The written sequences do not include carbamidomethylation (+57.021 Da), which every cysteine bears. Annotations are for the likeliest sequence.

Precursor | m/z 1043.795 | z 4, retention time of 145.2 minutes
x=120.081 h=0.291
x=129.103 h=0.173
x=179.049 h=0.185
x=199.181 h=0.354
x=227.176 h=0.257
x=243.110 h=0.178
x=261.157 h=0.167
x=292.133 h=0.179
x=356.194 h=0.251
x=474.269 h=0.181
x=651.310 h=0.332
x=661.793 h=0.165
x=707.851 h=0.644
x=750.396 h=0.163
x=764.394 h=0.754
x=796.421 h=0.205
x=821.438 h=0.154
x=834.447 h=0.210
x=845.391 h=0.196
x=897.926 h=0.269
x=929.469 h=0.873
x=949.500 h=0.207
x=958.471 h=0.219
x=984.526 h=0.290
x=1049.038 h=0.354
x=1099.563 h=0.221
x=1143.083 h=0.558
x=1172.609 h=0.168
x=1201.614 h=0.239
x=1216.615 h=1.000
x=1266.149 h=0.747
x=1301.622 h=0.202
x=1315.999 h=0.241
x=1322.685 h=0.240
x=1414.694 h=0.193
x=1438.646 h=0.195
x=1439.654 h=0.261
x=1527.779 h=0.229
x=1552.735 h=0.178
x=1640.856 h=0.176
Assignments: 120.081 [immonium F], 129.103 [y1-H2O], 199.181 [a2], 227.176 [b2], 261.157 [y2], 474.269 [y4], 707.851 [b12^2], 764.394 [b13^2], 834.447 [y15^2], 929.469 [y9], 949.500 [b24^3], 984.526 [y18^2], 1049.038 [y19^2], 1099.563 [y20^2], 1143.083 [y21^2], 1216.615 [y22^2], 1266.149 [y23^2], 1322.685 [y24^2], 1414.694 [b12], 1527.779 [b13], 1640.856 [b14]
Plausible peptides: {"ILDDLSPRDQFNLIVFSTEATQWRPSLVPASAENVNK isolated at M+1": "highly likely"}
Modified residues: none | Elemental formula: C186H292N50O59 | Calculated monoisotopic mass: 4170.1386 Da | Source protein: Inter-alpha-trypsin inhibitor heavy chain H4 (ITIH4, Q14624) | Observed mass: 4171.151 Da (M+1 peak)

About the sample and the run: Organism of origin: Homo sapiens. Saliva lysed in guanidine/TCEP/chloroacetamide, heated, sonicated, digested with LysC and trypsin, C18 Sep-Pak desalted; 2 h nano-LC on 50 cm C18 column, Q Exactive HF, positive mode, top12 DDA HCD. The sample: material: stimulated saliva; extract: LysC and trypsin digest; method: nano-LC C18 reversed phase, Q Exactive HF, top12 DDA HCD. The digest was prepared with trypsin. Peptide fragmentation: HCD.